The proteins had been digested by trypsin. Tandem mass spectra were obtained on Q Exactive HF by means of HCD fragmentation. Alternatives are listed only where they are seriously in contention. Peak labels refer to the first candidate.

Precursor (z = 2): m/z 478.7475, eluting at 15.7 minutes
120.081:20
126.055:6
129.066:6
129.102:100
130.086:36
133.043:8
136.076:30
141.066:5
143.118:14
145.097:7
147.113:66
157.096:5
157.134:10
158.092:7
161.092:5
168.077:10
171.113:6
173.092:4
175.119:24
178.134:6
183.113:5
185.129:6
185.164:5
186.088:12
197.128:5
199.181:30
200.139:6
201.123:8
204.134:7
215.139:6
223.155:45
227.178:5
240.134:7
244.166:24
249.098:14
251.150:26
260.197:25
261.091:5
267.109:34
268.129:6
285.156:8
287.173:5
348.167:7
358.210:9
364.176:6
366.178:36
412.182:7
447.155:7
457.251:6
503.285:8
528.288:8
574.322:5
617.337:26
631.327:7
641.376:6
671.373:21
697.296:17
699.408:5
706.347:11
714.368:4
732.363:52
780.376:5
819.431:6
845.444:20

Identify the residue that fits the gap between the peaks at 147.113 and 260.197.
The distance between the peaks is 113.084, which fits the residue mass of leucine or isoleucine (L/I), 113.084.

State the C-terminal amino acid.
K, lysine.

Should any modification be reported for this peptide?
No, none.

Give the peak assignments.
{"147.113": "y1", "260.197": "y2", "706.347": "y6", "819.431": "y7", "251.150": "b2", "697.296": "b6", "129.102": "y1-H2O", "130.086": "y1-NH3", "364.176": "b3-H2O", "223.155": "a2", "447.155": "internal-MEAD"}

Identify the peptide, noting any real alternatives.
HIMEADIK, confident

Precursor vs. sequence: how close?
The error is +0.8 ppm, given a calculated m/z of 478.7471.